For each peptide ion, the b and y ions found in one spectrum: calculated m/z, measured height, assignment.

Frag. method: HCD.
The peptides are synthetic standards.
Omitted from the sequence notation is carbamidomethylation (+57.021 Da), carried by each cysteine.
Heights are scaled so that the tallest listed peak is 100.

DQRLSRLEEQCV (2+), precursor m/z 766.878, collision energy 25
278.117=2 (y2) | 400.194=1 (b3) | 406.175=1 (y3) | 499.773=3 (b8^2+) | 535.218=1 (y4) | 564.294=3 (b9^2+) | 628.323=1 (b10^2+) | 708.338=2 (b11^2+)
709.364=100 (y11^2+) | 1133.562=1 (y9)

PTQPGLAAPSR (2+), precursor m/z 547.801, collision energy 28
175.119=1 (y1) | 199.108=6 (b2) | 262.151=1 (y2) | 327.166=18 (b3) | 336.195=1 (y7^2+) | 359.204=6 (y3) | 384.722=7 (y8^2+) | 424.219=1 (b4)
430.241=8 (y4) | 448.751=4 (y9^2+) | 481.241=1 (b5) | 499.275=1 (y10^2+) | 501.278=12 (y5) | 594.325=2 (b6) | 614.362=2 (y6) | 665.362=1 (b7)
671.383=6 (y7) | 736.399=1 (b8) | 768.436=100 (y8) | 896.495=10 (y9) | 997.543=5 (y10)

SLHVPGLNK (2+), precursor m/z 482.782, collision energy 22
147.113=4 (y1) | 201.123=4 (b2) | 261.156=3 (y2) | 338.182=29 (b3) | 382.724=100 (y7^2+) | 409.730=1 (b8^2+) | 431.261=1 (y4) | 437.251=31 (b4)
439.266=4 (y8^2+) | 528.314=48 (y5) | 534.303=1 (b5) | 591.325=1 (b6) | 627.382=21 (y6) | 704.409=3 (b7) | 764.441=9 (y7) | 818.452=3 (b8)

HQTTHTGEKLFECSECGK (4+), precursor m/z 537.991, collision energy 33
147.113=100 (y1) | 204.134=51 (y2) | 266.125=42 (b2) | 303.143=38 (b5^2+) | 353.667=10 (b6^2+) | 364.165=89 (y3) | 367.172=13 (b3) | 446.699=31 (b8^2+)
468.220=37 (b4) | 493.208=15 (y4) | 510.746=28 (b9^2+) | 523.909=9 (b13^3+) | 561.248=21 (y14^3+) | 567.289=29 (b10^2+) | 580.240=67 (y5) | 605.279=19 (b5)
629.284=27 (y10^2+) | 671.300=12 (y17^3+) | 705.344=20 (b12^2+) | 722.316=34 (y12^2+) | 740.270=85 (y6) | 763.348=10 (b7) | 772.840=39 (y13^2+) | 869.313=47 (y7)
892.391=22 (b8) | 893.397=12 (b15^2+) | 1016.381=34 (y8)

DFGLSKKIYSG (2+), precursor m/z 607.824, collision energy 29
163.071=34 (y2) | 263.103=45 (b2) | 320.124=87 (b3) | 326.135=27 (y3) | 391.724=6 (y7^2+) | 433.208=13 (b4) | 445.261=3 (b8^2+) | 448.266=14 (y8^2+)
476.777=94 (y9^2+) | 520.240=6 (b5) | 526.792=31 (b9^2+) | 550.311=100 (y10^2+) | 567.314=18 (y5) | 570.308=13 (b10^2+) | 648.335=2 (b6) | 695.409=17 (y6)
776.430=14 (b7) | 782.441=64 (y7) | 889.514=29 (b8) | 895.525=8 (y8) | 952.546=37 (y9) | 1052.578=12 (b9)

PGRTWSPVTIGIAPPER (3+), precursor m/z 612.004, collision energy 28
175.119=13 (y1) | 249.637=17 (y4^2+) | 391.701=20 (b7^2+) | 401.214=8 (y3) | 441.235=21 (b8^2+) | 491.759=51 (b9^2+) | 498.267=100 (y4) | 569.304=63 (y5)
576.812=54 (b11^2+) | 598.310=8 (b5) | 633.354=8 (b12^2+) | 668.872=10 (b13^2+) | 682.388=23 (y6) | 685.342=22 (b6) | 739.410=96 (y7) | 852.494=18 (y8)
881.463=21 (b8) | 953.541=11 (y9) | 982.510=18 (b9) | 1095.595=6 (b10) | 1152.616=13 (b11)

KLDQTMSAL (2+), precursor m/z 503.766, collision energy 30
132.102=100 (y1) | 203.139=47 (y2) | 242.186=3 (b2) | 290.171=11 (y3) | 293.663=3 (b5^2+) | 357.213=6 (b3) | 359.184=2 (b6^2+) | 402.700=9 (b7^2+)
421.212=3 (y4) | 438.218=2 (b8^2+) | 485.272=7 (b4) | 522.259=1 (y5) | 586.320=25 (b5) | 717.360=23 (b6) | 804.392=34 (b7) | 875.429=54 (b8)

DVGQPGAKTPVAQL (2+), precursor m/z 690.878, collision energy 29
132.102=2 (y1) | 215.103=76 (b2) | 260.160=12 (y2) | 272.124=12 (b3) | 331.198=8 (y3) | 400.183=29 (b4) | 427.722=1 (b9^2+) | 476.248=1 (b10^2+)
491.290=18 (y10^2+) | 497.235=1 (b5) | 525.783=1 (b11^2+) | 527.319=19 (y5) | 554.257=1 (b6) | 555.319=1 (y11^2+) | 561.301=2 (b12^2+) | 583.830=1 (y12^2+)
625.294=4 (b7) | 628.366=6 (y6) | 756.461=4 (y7) | 827.499=2 (y8) | 854.437=7 (b9) | 884.520=4 (y9) | 951.489=1 (b10) | 981.573=100 (y10)
1050.558=9 (b11) | 1121.595=7 (b12) | 1166.653=2 (y12) | 1249.654=1 (b13)

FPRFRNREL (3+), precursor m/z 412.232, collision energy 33
132.102=34 (y1) | 245.128=7 (b2) | 352.703=24 (b5^2+) | 409.725=18 (b6^2+) | 417.246=18 (y3) | 417.733=40 (y6^2+) | 487.775=100 (b7^2+) | 495.783=7 (y7^2+)
531.289=42 (y4) | 544.310=76 (y8^2+) | 818.442=22 (b6)

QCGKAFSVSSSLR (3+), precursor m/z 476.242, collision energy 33
175.119=16 (y1) | 231.637=1 (y4^2+) | 288.203=5 (y2) | 289.096=2 (b2) | 346.118=1 (b3) | 375.235=11 (y3) | 462.267=29 (y4) | 541.304=1 (y10^2+)
545.250=1 (b5) | 549.299=100 (y5) | 569.814=1 (y11^2+) | 648.367=19 (y6) | 649.830=3 (y12^2+) | 735.400=18 (y7) | 779.350=1 (b7) | 882.468=5 (y8)
953.505=5 (y9)

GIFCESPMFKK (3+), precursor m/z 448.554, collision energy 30
147.113=41 (y1) | 171.113=39 (b2) | 275.208=26 (y2) | 318.181=3 (b3) | 325.688=13 (y5^2+) | 369.204=3 (y6^2+) | 422.276=34 (y3) | 433.726=2 (y7^2+)
513.741=100 (y8^2+) | 553.317=16 (y4) | 587.275=79 (y9^2+) | 650.369=67 (y5) | 737.401=68 (y6) | 866.444=93 (y7) | 1026.475=34 (y8)

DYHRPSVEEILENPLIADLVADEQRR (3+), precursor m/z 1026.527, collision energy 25
175.119=19 (y1) | 230.143=5 (y3^2+) | 294.664=49 (y4^2+) | 459.279=5 (y3) | 493.773=100 (y8^2+) | 572.258=16 (b4) | 588.321=29 (y4) | 613.794=8 (b10^2+)
734.857=6 (b12^2+) | 748.415=7 (y13^2+) | 791.878=13 (b13^2+) | 805.436=24 (y14^2+) | 840.405=9 (b14^2+) | 896.947=7 (b15^2+) | 926.500=3 (y16^2+) | 953.489=5 (b16^2+)
983.042=6 (y17^2+) | 984.453=6 (b8) | 1046.521=7 (b18^2+) | 1047.563=11 (y18^2+) | 1113.496=6 (b9) | 1152.597=9 (b20^2+) | 1245.629=17 (b22^2+) | 1253.661=18 (y22^2+)
1468.707=5 (b12)